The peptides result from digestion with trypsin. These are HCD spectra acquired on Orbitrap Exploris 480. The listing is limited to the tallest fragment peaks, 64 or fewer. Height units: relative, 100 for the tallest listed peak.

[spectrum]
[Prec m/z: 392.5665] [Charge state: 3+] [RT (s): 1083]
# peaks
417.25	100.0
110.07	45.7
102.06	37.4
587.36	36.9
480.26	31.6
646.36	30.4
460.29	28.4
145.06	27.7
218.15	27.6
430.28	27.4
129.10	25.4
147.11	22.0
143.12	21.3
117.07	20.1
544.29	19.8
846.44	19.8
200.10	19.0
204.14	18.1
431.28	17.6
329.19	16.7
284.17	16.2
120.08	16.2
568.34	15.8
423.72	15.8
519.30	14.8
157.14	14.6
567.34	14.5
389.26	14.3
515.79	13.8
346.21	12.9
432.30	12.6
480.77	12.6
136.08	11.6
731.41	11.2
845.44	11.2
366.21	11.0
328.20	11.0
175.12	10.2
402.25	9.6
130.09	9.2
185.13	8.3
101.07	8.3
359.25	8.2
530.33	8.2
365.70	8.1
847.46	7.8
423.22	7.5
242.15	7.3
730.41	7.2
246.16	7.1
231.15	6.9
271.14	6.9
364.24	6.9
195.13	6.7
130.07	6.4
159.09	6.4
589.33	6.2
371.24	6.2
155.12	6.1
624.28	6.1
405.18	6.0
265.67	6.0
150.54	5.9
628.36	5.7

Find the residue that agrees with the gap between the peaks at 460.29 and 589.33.
A residue mass of 129.04, that of glutamate (E), matches the observed gap of 129.04.

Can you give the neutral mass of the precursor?
1174.678 Da [(m/z − 1.00728) × 3].

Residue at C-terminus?
That is lysine (K).

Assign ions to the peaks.
147.11 y1 +K, 218.15 y2 +A, 346.21 y3 +Q, 417.25 y4 +A, 530.33 y5 +L, 265.67 y5++, 587.36 y6 +G, 389.26 b3 +KLF, 460.29 b4 +A, 589.33 b5 +E, 646.36 b6 +G, 129.10 y1-H2O, 130.09 y1-NH3, 328.20 y3-H2O, 329.19 y3-NH3, 515.79 y10-NH3++, 371.24 b3-H2O, 628.36 b6-H2O, 432.30 a4, 242.15 int(GLA), 271.14 int(AQA), 405.18 int(FAEG), 101.07 Imm-Q, 102.06 Imm-E, 120.08 Imm-F

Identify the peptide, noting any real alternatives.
{"KLFAEGLAQAK": 0.99}

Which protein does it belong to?
Glycine--tRNA ligase beta subunit (glyS, A0A4P6HJZ1, Solidesulfovibrio carbinolicus), residues 27 to 37.

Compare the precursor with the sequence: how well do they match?
Compared with the calculated m/z (392.5643), the error amounts to +5.7 ppm.

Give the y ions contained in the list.
y1, y2, y3, y4, y5 and y6.